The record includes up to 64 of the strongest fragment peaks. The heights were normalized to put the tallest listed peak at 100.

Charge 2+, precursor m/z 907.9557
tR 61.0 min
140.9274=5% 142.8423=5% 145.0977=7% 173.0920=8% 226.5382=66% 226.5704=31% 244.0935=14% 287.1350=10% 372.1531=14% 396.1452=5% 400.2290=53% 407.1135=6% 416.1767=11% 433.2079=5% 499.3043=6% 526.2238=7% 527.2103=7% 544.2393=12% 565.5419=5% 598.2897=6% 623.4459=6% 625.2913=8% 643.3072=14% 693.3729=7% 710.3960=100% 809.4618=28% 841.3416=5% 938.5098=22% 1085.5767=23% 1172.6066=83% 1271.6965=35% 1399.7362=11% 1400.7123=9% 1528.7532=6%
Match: TANEQVSFQ[+0.9840]VPNVPAGR, probability 99%
Chemical formula: C78H123N23O27 | Explained intensity: 76% | From protein: Yeast cell wall synthesis Kre9/Knh1-like N-terminal domain-containing protein (FOMPIDRAFT_1025419, S8DSU7) | Observed mass: 1813.897 Da | Order not shown by the fragments: T1-A2, P11-N12, P14-R17
Peak identities:
400.2290 y4
499.3043 y5
710.3960 y7
809.4618 y8
938.5098 y9
1085.5767 y10
1172.6066 y11
1271.6965 y12
1399.7362 y13
1528.7532 y14
173.0920 b2
287.1350 b3
416.1767 b4
544.2393 b5
643.3072 b6
693.3729 y7-NH3
526.2238 b5-H2O
527.2103 b5-NH3
625.2913 b6-H2O
145.0977 a2
244.0935 int(NE)
372.1531 int(NEQ)

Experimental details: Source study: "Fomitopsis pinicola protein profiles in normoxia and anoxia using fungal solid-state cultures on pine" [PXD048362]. Sampled organism(s): Fomitopsis pinicola. The protein sample was treated with trypsin for digestion. Acquisition instrument: Orbitrap Exploris 480.